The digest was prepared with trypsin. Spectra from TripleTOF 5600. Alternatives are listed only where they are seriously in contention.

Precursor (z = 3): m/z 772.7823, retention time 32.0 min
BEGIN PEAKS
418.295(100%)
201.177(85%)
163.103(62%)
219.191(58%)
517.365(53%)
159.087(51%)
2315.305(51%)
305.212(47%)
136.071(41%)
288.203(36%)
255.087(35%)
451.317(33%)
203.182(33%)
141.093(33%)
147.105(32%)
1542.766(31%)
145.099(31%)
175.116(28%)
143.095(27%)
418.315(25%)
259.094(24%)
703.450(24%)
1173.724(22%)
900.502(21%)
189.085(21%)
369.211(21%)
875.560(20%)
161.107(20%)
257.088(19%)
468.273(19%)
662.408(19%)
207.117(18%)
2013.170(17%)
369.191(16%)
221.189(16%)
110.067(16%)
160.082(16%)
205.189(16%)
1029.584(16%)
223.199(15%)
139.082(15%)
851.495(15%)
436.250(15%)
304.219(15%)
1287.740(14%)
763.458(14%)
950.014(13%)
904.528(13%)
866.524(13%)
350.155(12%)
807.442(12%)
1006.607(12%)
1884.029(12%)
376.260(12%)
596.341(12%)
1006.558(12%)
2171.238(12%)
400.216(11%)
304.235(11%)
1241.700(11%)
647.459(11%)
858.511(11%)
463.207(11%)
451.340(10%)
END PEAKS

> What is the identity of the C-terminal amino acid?
It is lysine (K).

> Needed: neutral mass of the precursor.
In daltons, 2315.325, from (m/z − 1.00728) × 3.

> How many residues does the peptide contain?
14 residues in total.

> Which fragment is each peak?
451.32 = y1, 662.41 = y3, 1173.72 = y8, 1287.74 = y9, 807.44 = y11^2, 950.01 = y13^2, 418.30 = b1, 517.37 = b2, 703.45 = b3, 866.52 = b4, 1029.58 = b5, 858.51 = y5-NH3, 305.21 = intact tag

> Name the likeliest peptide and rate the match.
[iTRAQ8plex]-LVWYYNNALGRPNK[iTRAQ8plex] (99%)